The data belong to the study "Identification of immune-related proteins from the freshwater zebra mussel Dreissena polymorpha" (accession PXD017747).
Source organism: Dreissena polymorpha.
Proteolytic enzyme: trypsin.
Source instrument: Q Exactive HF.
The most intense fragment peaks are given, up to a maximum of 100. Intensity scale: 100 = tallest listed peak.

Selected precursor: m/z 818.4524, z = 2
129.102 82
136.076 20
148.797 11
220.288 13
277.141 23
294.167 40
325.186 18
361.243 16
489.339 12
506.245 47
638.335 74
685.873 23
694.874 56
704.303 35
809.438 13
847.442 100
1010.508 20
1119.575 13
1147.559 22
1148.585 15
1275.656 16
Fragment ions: 361.243 (y3 +LTK), 489.339 (y4 +K), 294.167 (b2 +HR), 506.245 (b4 +PD), 847.442 (b7 +LID), 1010.508 (b8 +Y), 1147.559 (b9 +H), 1275.656 (b10 +K), 638.335 (b10^2), 694.874 (b11^2 +L), 129.102 (y1-H2O), 277.141 (b2-NH3), 685.873 (b11-H2O^2), 809.438 (parent-H2O^2), 136.076 (imm Y)
Best candidate: HRPDLIDYHKLTK
Estimated probability: 99%
Next best: none in contention
PTMs: none
Elemental formula: C74H118N22O20
Calculated monoisotopic mass: 1634.8893 Da
Mass error: +0.6 ppm
Explained intensity: 84%
Bond coverage: 7 of 12
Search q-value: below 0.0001
Species: Dreissena polymorpha
Measured neutral mass: 1634.890 Da